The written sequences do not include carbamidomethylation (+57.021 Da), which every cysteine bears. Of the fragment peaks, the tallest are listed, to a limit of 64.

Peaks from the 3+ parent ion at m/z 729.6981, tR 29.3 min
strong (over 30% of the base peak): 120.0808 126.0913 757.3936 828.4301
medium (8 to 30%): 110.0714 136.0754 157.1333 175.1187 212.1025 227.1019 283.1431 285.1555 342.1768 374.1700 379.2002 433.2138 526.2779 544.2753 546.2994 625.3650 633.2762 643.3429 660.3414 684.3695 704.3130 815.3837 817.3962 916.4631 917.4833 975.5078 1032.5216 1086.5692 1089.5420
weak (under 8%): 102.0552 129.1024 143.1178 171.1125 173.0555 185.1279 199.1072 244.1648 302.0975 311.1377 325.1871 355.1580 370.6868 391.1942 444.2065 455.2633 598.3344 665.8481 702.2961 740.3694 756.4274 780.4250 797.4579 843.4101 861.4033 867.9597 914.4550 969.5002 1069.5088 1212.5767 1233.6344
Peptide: NK[Acetyl]GLATGLGDEGGFAPNLGSNR
ID confidence: 0.99
Precursor mass error: +0.4 ppm | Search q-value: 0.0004 | Protein match: Enolase 1 (eno1, Q9F2Q3) | Residues: 195-216 | Protein's organism: Streptomyces coelicolor | Neutral mass: 2186.072 Da | Order taken from the database: N1-K2, A5-G7, G9-D10, G19-N21
Ion assignments:
- y7, 757.3936
- imm F, 120.0808
- imm K(ac)-NH3, 126.0913
- y8, 828.4301
- y7^2, 379.2002
- int(LA-CO), 157.1333
- y4, 433.2138
- b2, 285.1555
- y11, 1089.5420
- y5, 546.2994
- int(PN), 212.1025
- y6, 660.3414
- y9, 975.5078
- y1, 175.1187
- b3, 342.1768
- y10, 1032.5216
- b7, 684.3695
- b4, 455.2633
- int(LA), 185.1279
- y7-NH3, 740.3694
- imm E, 102.0552
- b13, 1212.5767
- imm K(ac), 143.1178
- y19-H2O^2, 914.4550
- int(GDE), 302.0975
- b8, 797.4579
- int(GL), 171.1125
- b8-NH3, 780.4250
- y7-NH3^2, 370.6868
- b10, 969.5002
- int(GD), 173.0555
- int(PNL), 325.1871

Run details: The sample analysed here came from Streptomyces coelicolor. Experimental condition: strain: M145; material: mycelium cells; medium: TSB with 50 mM glucose; time: log phase, 2 days. Protease used: trypsin. The peptide ions were fragmented by HCD; the mass spectrometer was Q Exactive HF-X.